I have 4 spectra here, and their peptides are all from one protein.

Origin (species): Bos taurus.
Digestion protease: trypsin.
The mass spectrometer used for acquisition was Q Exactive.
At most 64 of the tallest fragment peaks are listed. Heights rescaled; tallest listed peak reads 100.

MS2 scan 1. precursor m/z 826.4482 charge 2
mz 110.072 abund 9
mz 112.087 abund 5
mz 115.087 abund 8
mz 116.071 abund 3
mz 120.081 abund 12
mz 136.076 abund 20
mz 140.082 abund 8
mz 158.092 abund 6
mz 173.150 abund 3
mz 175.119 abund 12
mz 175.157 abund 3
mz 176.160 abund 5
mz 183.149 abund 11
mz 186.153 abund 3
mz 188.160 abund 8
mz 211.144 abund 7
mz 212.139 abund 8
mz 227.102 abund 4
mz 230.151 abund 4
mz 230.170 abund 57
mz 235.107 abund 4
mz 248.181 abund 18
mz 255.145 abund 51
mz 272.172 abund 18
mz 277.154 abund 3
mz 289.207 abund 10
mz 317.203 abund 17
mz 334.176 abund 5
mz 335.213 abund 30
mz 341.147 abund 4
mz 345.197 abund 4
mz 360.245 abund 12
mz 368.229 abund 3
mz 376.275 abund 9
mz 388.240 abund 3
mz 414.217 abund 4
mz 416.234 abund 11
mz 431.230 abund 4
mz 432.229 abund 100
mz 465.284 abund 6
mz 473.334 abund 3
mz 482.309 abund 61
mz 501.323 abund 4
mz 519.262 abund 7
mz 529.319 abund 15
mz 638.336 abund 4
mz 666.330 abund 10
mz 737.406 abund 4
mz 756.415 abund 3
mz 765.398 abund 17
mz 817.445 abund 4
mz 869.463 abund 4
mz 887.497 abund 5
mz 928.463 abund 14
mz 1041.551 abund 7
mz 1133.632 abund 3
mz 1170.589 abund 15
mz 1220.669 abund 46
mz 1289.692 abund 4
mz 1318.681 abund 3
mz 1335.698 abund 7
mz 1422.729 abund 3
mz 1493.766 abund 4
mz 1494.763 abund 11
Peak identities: 175.119 = y1, 272.172 = y2, 482.309 = y4, 887.497 = y7, 1133.632 = y9, 1220.669 = y10, 1335.698 = y11, 317.203 = b1, 432.229 = b2, 519.262 = b3, 666.330 = b4, 765.398 = b5, 928.463 = b6, 1041.551 = b7, 1170.589 = b8, 158.092 = y1-17, 255.145 = y2-17, 368.229 = y3-17, 465.284 = y4-17, 414.217 = b2-18, 289.207 = a1, 638.336 = a4, 737.406 = a5, 817.445 = prec-18^2, 183.149 = internal PL-28, 211.144 = internal PL, 227.102 = internal EP, 235.107 = internal SF, 277.154 = internal YL, 334.176 = internal SFV, 112.087 = imm R-17, 120.081 = imm F, 136.076 = imm Y, 230.170 = tag ion
Top candidate: (tmt)-SN(deam)SFVYLEPLPR
Conf.: 0.99

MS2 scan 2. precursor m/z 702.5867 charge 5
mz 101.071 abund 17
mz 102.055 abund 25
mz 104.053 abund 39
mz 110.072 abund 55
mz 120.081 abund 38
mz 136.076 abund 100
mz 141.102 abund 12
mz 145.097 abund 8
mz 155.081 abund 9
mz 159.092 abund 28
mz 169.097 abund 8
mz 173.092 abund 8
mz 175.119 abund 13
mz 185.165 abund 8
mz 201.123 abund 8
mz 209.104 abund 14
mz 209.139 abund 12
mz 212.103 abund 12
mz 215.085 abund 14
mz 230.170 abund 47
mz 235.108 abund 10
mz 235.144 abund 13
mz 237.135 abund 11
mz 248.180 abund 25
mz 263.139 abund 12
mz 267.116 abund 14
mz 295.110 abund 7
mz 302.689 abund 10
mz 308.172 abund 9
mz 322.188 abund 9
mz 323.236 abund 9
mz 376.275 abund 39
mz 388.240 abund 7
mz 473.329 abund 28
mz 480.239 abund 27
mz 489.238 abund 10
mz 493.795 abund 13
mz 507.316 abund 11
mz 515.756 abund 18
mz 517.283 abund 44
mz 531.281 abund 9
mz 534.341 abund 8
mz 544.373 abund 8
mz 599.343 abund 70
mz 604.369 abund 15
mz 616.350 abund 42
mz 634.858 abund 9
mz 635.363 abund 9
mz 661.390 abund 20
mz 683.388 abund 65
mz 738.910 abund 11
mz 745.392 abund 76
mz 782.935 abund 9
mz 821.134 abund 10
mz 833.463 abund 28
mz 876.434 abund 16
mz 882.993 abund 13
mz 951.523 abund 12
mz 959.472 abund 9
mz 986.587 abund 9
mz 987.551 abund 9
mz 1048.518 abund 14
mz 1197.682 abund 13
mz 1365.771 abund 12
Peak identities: 175.119 = y1, 323.236 = y3^2, 986.587 = y6, 493.795 = y6^2, 1197.682 = y8, 599.343 = y8^2, 634.858 = y9^2, 1365.771 = y10, 683.388 = y10^2, 782.935 = y12^2, 833.463 = y13^2, 882.993 = y14^2, 951.523 = y15^2, 821.134 = y20^3, 388.240 = b2, 517.283 = b3, 616.350 = b4, 745.392 = b5, 876.434 = b6, 1048.518 = b8, 738.910 = y11-17^2, 959.472 = b7-18, 141.102 = internal PA-28, 145.097 = internal TA-28, 155.081 = internal TA-18, 169.097 = internal PA, 173.092 = internal TA, 201.123 = internal VT, 209.104 = internal AH, 209.139 = internal HV-28, 212.103 = internal PN, 235.108 = internal AY, 235.144 = internal YV-28, 237.135 = internal HV, 263.139 = internal YV, 308.172 = internal AHV, 322.188 = internal LAH, 101.071 = imm Q, 102.055 = imm E, 104.053 = imm M, 110.072 = imm H, 136.076 = imm Y, 230.170 = tag ion, 635.363 = y9^2 M+1
Top candidate: (tmt)-SAEVEMTAYVILAHVTAQPAPNPEDLK(tmt)R
Conf.: 0.99

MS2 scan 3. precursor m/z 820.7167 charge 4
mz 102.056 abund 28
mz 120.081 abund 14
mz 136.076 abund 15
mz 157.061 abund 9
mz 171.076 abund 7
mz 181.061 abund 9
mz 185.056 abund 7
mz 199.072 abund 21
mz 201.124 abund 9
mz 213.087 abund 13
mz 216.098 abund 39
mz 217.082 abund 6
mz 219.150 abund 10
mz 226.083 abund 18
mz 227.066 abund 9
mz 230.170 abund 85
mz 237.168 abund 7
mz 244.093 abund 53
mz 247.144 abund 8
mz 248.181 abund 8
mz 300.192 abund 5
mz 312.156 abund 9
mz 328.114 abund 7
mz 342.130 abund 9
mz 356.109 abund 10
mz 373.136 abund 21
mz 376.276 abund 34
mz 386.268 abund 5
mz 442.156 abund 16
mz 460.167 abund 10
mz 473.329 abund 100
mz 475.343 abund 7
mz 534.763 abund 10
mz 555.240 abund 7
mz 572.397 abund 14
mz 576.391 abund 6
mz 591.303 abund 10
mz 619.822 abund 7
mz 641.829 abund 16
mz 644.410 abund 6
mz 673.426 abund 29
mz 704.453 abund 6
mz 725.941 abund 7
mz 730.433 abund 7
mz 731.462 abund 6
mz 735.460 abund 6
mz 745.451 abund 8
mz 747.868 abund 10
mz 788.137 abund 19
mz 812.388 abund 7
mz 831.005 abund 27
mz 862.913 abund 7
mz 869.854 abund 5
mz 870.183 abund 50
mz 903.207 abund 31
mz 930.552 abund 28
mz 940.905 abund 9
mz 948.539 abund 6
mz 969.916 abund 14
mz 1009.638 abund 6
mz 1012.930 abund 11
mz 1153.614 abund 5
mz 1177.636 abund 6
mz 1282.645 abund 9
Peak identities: 376.276 = y1, 475.343 = y2, 576.391 = y3, 704.453 = y4, 930.552 = y6, 644.410 = y7^2, 725.941 = y8^2, 831.005 = y10^2, 1009.638 = y11^2, 673.426 = y11^3, 745.451 = y13^3, 788.137 = y14^3, 870.183 = y16^3, 903.207 = y17^3, 940.905 = y18^3, 969.916 = y19^3, 1012.930 = y20^3, 244.093 = b2, 373.136 = b3, 460.167 = b4, 226.083 = b2-18, 227.066 = b2-17, 356.109 = b3-17, 442.156 = b4-18, 555.240 = b5-18, 216.098 = a2, 199.072 = internal ES-18, 201.124 = internal SL, 217.082 = internal ES, 219.150 = internal VF-28, 247.144 = internal VF, 300.192 = internal SLV, 731.462 = internal K(tmt)PIY, 102.056 = imm E, 120.081 = imm F, 136.076 = imm Y, 230.170 = tag ion
Top candidate: NEESLVFVQTDK(tmt)PIYK(tmt)PEQTVK(tmt)
Conf.: 0.99

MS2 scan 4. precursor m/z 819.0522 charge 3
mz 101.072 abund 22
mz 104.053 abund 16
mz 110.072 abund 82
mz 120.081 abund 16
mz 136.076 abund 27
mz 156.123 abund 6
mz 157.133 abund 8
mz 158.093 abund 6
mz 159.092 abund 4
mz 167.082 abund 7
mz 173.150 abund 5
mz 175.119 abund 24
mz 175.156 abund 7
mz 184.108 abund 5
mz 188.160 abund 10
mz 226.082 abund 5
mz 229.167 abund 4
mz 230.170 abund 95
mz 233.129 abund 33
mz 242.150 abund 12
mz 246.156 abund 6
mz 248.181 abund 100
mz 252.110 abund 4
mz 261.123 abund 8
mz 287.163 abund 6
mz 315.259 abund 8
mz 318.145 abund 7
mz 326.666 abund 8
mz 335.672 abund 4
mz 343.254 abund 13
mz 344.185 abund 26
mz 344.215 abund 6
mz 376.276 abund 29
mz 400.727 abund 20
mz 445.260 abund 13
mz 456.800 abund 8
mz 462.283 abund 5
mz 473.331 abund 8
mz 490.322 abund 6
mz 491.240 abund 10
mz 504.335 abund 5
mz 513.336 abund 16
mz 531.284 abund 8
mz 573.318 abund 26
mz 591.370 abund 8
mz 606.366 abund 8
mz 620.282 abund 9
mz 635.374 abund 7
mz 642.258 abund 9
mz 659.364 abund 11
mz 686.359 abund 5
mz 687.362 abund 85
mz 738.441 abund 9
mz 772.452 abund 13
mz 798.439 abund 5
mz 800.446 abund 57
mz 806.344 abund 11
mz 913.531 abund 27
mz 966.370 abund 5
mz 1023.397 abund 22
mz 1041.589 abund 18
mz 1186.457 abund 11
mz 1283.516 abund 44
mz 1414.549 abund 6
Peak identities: 175.119 = y1, 246.156 = y2, 491.240 = y4, 620.282 = y5, 806.344 = y7, 966.370 = y8, 1023.397 = y9, 1186.457 = y10, 1283.516 = y11, 642.258 = y11^2, 1414.549 = y12, 344.215 = b1, 445.260 = b2, 573.318 = b3, 687.362 = b4, 800.446 = b5, 913.531 = b6, 1041.589 = b7, 158.093 = y1-17, 659.364 = a4, 772.452 = a5, 318.145 = internal PYG, 101.072 = imm Q, 104.053 = imm M, 136.076 = imm Y, 230.170 = tag ion
Top candidate: (tmt)-NTQNLLQMPYGC(cam)GEQ(deam)NMAR
Conf.: 0.85
Close rivals: (tmt)-NTQNLLQMPYGC(cam)GEQN(deam)MAR (confidence 0.10)

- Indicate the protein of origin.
  Alpha-2-macroglobulin (A2M, Q7SIH1).